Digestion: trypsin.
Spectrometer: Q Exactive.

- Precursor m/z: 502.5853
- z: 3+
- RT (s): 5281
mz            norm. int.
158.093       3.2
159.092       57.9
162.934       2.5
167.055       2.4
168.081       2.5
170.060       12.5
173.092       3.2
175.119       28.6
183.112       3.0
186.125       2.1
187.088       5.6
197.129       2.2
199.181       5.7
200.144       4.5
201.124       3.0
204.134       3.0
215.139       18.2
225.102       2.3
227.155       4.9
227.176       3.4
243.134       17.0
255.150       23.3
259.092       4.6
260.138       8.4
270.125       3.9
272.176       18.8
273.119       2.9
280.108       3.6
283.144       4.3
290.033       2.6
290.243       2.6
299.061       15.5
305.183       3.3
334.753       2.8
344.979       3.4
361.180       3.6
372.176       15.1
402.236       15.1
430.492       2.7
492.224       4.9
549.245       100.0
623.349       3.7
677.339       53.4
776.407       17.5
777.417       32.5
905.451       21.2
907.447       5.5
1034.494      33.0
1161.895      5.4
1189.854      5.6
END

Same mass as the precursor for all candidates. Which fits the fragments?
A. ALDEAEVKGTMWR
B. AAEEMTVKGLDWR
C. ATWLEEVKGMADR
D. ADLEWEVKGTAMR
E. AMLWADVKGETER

C fits best. b and y ions with a match: 1 for A, 1 for B, 9 for C, 1 for D and 1 for E.

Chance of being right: 99%
What each peak is: y1 at 175.119 | y3 at 361.180 | y4 at 492.224 | y5 at 549.245 | y6 at 677.339 | y7 at 776.407 | y8 at 905.451 | y9 at 1034.494 | b2 at 173.092 | y1-NH3 at 158.093 | y2-NH3 at 273.119 | internal-KG at 186.125 | internal-LE-CO at 215.139 | internal-LE at 243.134 | internal-EE at 259.092 | internal-LEE at 372.176 | W immonium at 159.092